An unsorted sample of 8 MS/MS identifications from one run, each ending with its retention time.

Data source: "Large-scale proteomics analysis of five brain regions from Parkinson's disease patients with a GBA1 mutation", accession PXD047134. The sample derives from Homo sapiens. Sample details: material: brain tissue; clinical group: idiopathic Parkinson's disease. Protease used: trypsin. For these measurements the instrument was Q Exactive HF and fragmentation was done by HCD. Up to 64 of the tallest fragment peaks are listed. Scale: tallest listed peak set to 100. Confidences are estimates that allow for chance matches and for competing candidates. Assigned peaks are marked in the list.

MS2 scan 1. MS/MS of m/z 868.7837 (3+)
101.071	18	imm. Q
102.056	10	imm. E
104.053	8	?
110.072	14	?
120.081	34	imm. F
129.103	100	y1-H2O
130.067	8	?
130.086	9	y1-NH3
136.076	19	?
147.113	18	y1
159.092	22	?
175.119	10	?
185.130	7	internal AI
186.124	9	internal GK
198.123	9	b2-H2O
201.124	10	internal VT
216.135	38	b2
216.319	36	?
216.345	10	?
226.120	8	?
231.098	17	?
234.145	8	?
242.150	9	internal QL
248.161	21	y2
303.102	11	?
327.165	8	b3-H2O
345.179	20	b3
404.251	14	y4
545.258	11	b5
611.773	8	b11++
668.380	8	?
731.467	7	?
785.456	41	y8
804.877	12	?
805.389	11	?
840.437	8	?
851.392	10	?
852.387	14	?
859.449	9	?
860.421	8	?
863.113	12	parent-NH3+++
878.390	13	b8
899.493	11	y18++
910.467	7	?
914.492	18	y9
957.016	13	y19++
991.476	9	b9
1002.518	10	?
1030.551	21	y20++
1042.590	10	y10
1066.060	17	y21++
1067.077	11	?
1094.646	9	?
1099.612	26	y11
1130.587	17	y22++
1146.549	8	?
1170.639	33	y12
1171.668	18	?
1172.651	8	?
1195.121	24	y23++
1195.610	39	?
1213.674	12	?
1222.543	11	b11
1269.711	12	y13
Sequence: SKEEAFDAICQLVAGKEPANVGVTK
Certainty: 0.99
RT: 154.6 min

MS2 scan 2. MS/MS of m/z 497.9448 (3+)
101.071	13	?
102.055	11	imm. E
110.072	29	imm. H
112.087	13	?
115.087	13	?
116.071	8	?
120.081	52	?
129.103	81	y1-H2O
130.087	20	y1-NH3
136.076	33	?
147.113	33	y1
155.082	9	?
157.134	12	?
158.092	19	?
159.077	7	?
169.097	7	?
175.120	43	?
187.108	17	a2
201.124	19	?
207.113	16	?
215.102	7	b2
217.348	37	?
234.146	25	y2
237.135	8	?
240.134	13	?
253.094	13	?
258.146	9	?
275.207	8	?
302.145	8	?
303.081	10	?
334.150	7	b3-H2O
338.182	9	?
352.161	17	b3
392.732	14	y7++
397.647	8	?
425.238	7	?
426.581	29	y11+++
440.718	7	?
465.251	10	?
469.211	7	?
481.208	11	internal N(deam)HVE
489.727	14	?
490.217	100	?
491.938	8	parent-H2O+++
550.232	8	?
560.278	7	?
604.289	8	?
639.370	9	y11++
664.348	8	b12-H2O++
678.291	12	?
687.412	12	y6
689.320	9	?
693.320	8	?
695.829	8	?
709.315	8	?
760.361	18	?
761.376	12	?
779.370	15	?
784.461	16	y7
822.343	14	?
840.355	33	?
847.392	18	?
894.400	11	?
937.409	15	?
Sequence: VN(deam)HVEKPPKVESK
Certainty: 0.98
RT: 24.3 min

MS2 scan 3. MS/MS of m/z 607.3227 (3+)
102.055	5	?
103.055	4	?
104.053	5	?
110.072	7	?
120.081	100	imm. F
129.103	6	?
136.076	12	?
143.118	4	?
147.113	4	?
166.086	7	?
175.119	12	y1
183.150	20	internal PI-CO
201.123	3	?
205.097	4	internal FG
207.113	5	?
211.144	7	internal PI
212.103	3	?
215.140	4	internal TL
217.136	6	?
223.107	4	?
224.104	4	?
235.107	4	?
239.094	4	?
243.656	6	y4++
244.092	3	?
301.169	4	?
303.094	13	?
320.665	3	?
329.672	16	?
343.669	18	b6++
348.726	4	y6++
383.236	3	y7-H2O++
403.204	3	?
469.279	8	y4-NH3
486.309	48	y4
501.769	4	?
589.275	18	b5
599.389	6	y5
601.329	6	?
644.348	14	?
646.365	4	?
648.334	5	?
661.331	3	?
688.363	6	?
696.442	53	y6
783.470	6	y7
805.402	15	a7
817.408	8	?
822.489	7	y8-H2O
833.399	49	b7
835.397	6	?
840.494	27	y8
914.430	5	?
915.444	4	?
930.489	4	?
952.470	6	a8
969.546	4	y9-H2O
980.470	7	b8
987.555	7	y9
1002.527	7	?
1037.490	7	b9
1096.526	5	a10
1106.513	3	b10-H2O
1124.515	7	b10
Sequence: TRLDCPFFGSPIPTLR
Certainty: 0.99
RT: 160.6 min

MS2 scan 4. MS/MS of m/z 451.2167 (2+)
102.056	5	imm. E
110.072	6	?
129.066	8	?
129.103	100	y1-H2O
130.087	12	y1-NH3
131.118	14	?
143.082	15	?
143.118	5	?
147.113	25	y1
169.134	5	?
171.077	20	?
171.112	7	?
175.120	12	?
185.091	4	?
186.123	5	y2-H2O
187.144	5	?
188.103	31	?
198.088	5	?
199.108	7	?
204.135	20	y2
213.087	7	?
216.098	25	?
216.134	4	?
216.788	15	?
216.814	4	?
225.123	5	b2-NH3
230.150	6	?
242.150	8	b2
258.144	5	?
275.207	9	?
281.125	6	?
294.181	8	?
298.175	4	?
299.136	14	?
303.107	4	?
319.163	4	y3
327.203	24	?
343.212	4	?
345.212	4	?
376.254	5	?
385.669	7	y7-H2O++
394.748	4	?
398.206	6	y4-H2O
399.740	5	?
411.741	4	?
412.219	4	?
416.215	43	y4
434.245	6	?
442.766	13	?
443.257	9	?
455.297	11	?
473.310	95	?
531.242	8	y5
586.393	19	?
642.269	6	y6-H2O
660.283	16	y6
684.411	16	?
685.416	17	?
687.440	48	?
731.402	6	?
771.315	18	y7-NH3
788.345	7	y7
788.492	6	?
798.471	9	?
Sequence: IQEDPN(deam)GK
Certainty: 0.99
RT: 19.2 min

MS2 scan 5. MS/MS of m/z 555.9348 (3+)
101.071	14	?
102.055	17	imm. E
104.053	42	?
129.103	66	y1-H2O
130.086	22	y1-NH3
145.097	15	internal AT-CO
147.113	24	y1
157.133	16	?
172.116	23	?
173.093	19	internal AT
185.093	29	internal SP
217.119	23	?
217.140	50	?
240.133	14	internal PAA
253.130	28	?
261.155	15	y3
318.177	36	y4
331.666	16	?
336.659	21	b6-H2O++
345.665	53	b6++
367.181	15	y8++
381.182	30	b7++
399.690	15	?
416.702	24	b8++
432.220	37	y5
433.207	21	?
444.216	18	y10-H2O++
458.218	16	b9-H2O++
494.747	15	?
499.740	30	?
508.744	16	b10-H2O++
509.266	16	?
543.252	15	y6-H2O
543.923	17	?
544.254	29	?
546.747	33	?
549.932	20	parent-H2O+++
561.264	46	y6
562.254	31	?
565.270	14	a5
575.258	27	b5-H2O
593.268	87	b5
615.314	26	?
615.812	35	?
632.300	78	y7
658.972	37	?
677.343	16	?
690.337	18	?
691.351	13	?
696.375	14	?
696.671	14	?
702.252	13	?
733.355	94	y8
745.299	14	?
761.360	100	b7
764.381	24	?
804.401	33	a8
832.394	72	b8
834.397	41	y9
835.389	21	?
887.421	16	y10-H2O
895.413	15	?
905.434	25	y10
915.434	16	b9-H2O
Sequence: GREYSPAATTAENGGGK
Certainty: 0.99
RT: 28.6 min

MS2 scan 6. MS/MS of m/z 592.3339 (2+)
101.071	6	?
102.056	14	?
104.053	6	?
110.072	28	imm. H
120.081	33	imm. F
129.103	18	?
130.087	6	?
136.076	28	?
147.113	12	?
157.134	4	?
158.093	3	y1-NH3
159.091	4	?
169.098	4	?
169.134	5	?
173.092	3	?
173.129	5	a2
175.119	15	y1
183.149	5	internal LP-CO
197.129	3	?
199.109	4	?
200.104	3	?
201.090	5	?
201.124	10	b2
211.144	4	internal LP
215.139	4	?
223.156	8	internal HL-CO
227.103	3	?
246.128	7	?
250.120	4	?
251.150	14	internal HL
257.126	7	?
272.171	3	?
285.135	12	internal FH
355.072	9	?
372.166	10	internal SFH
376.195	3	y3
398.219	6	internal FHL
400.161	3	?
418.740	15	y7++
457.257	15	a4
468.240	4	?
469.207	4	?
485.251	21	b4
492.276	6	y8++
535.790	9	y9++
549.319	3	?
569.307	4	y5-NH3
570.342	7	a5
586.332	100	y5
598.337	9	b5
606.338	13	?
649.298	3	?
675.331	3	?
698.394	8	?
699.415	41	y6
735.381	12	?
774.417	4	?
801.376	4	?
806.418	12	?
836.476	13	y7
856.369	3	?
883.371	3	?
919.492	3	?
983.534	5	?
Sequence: ISFHLPINSR
Certainty: 0.99
RT: 111.4 min

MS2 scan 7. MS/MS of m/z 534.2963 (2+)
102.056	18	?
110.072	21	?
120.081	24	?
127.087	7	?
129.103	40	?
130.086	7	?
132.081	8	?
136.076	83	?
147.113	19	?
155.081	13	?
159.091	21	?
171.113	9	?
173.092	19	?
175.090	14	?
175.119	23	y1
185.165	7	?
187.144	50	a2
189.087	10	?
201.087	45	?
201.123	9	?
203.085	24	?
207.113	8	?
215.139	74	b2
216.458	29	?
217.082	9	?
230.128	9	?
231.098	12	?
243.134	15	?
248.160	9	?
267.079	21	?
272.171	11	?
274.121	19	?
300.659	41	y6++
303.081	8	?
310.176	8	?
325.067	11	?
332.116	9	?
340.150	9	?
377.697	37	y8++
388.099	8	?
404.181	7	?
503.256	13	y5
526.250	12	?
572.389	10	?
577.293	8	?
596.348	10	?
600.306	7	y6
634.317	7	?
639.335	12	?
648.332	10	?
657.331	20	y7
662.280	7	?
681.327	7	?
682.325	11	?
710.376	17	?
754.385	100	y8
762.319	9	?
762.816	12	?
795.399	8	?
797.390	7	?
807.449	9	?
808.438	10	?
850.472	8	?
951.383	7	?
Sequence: TLVPGPPGSSR
Certainty: 0.99
RT: 61.2 min

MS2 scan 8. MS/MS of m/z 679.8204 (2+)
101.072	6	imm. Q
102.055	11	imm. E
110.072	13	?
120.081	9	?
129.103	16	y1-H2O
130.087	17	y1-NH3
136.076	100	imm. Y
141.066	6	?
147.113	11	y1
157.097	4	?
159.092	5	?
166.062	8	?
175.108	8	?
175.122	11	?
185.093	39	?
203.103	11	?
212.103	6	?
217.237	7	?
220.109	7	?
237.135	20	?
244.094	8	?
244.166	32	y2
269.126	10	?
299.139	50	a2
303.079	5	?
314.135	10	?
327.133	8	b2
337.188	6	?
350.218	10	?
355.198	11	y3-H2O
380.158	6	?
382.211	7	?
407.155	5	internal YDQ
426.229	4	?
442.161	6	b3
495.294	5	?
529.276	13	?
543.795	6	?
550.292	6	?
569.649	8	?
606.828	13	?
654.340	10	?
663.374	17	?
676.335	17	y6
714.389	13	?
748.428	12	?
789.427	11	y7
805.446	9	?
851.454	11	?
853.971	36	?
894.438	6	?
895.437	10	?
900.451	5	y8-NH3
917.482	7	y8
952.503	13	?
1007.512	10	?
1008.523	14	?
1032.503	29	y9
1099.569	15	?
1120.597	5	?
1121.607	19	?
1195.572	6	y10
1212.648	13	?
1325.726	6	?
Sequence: YYDQICSIEPK
Certainty: 0.99
RT: 97.2 min